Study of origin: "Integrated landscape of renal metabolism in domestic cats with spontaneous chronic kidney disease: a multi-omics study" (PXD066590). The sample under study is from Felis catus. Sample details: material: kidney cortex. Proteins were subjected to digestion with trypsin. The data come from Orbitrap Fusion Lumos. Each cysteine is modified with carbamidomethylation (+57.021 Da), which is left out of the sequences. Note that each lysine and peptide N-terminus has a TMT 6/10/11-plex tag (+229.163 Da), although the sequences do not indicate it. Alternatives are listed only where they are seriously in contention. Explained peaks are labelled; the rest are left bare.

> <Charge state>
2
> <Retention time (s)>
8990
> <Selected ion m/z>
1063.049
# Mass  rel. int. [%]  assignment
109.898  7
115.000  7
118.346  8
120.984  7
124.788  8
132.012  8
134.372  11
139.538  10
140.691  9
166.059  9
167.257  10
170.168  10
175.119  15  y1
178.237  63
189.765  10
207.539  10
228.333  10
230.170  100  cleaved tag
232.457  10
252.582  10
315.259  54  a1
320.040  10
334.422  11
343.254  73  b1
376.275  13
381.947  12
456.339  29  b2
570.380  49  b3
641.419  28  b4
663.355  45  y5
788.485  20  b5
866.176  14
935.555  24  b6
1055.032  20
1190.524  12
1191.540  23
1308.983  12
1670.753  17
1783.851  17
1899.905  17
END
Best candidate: IINAFFPEGEDQVNFR
Match confidence: 0.99
Mods: only the fixed ones
Explained intensity: 53%
Protein match: EF-hand domain-containing protein (CHP1, A0ABI7Y289)
Residues: 212-227
Protein's organism: Felis catus
Neutral mass: 2124.083 Da
Order not fixed by the main ion series: P7-D11, Q12-F15